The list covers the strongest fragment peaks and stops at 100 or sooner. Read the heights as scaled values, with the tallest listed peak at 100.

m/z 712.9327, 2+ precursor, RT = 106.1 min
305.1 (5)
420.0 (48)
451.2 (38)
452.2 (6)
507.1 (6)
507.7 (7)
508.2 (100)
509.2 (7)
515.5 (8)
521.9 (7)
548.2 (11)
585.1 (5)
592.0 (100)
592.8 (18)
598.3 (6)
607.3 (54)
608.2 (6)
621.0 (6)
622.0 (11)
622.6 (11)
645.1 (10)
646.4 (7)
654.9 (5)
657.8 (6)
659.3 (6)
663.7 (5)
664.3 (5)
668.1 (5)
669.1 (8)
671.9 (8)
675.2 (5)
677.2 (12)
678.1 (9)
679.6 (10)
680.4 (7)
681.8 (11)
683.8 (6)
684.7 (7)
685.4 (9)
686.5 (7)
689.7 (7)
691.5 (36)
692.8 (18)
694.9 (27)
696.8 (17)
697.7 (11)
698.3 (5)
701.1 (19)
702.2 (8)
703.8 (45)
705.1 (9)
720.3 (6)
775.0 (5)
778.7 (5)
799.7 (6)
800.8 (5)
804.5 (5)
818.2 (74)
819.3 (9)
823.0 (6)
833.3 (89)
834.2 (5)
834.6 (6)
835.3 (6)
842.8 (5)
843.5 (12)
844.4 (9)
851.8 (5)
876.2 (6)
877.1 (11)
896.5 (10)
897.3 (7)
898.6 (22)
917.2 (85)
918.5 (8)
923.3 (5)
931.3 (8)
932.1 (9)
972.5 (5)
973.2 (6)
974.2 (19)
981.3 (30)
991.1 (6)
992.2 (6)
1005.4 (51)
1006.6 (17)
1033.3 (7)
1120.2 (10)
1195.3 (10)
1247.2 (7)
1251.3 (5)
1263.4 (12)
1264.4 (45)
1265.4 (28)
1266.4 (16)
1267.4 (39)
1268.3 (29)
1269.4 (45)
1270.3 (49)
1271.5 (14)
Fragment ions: 451.2 = y1 +K[TMTpro]; 508.2 = y2 +G; 607.3 = y3 +V; 720.3 = y4 +L; 833.3 = y5 +L; 1005.4 = y7 +GD; 420.0 = b1 +[TMTpro]-D; 592.0 = b3 +GD; 705.1 = b4 +L; 818.2 = b5 +L; 917.2 = b6 +V; 974.2 = b7 +G; 931.3 = y6-NH3; 677.2 = a4; 703.8 = precursor-H2O^2; 452.2 = y1+i; 509.2 = y2+i; 592.8 = b3+i; 608.2 = y3+i; 819.3 = b5+i; 834.2 = y5+i; 1006.6 = y7+i
Best candidate: [TMTpro]-DGDLLVGK[TMTpro]
Match confidence: secure
Chemical formula: C51[13C]14H111N11[15N]4O19; Precursor mass error: -1.6 ppm; Explained intensity: 48%; Bond coverage: 6 of 7; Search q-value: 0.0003

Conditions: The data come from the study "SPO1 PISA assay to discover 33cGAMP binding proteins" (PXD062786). Sample origin: Bacillus phage SPO1. Sample details: material: phage-infected cell lysate; extract: soluble protein after heat treatment (PISA); multiplexed conditions: buffer control, 3′3′-cGAMP 200 µM, 3′3′-cGG 200 µM; heat gradient 48–58 °C. Digestion protease: trypsin. Fragmentation by CID; spectra measured on Orbitrap Eclipse. Fragment tolerance: 0.5 m/z.